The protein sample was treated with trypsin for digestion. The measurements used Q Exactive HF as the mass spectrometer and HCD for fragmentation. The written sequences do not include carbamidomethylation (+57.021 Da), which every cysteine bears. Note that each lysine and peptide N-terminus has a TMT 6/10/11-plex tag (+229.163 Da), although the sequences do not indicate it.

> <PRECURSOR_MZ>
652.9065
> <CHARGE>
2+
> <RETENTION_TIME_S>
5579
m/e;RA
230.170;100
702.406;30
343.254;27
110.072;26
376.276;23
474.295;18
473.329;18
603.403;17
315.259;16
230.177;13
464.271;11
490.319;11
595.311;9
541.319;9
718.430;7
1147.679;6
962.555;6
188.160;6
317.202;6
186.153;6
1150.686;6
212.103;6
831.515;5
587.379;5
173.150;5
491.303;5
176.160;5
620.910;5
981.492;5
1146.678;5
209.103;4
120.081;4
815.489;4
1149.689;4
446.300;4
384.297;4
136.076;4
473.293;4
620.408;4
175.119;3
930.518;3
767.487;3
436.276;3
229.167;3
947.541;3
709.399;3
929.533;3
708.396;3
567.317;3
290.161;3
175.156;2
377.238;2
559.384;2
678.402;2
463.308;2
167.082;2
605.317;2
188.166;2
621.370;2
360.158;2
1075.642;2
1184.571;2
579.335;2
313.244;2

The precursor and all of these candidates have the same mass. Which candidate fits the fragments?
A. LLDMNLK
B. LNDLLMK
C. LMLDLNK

LMLDLNK (C). For the b and y ions, the match counts are 6 for A, 5 for B and 12 for C.

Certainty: secure, 99%
Peak annotations: 230.170 cleaved tag, 702.406 b4+, 343.254 b1+, 376.276 y1+, 474.295 b2+, 603.403 y3+, 315.259 a1+, 490.319 y2+, 718.430 y4+, 962.555 y6+, 831.515 y5+, 587.379 b3+, 815.489 b5+, 446.300 a2+, 473.293 y2-NH3+, 929.533 b6+, 559.384 a3+, 360.158 int. MLD